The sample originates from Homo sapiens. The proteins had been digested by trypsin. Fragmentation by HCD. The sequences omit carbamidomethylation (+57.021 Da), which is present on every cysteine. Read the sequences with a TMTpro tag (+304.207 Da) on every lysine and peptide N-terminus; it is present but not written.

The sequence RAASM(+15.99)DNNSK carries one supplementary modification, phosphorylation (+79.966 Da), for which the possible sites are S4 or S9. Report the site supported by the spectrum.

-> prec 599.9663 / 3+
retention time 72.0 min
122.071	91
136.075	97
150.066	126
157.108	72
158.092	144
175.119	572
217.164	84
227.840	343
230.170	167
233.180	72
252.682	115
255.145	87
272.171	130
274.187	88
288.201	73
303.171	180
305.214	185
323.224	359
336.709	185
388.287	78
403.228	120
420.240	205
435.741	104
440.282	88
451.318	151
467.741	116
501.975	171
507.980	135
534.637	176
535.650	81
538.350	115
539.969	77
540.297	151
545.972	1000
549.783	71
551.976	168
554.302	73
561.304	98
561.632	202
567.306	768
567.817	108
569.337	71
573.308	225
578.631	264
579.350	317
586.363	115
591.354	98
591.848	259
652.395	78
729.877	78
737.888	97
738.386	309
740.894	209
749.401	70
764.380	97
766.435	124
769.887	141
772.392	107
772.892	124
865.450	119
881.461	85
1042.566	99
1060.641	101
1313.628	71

RAAS(+79.97)M(+15.99)DNNSK, with S4 as the site. S4, not S9, is consistent with y2 at 538.350, y4 at 766.435 and y5 at 881.461.

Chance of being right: 99%
Peak annotations: 567.306 [precursor-H3PO4³⁺]; 578.631 [precursor-CH4SO³⁺]; 336.709 [b4-H3PO4²⁺]; 305.214 [tag ion]; 451.318 [y1]; 766.435 [y4]; 467.741 [b6-H3PO4²⁺]; 538.350 [y2]; 586.363 [b3-NH3]; 881.461 [y5]; 652.395 [y3]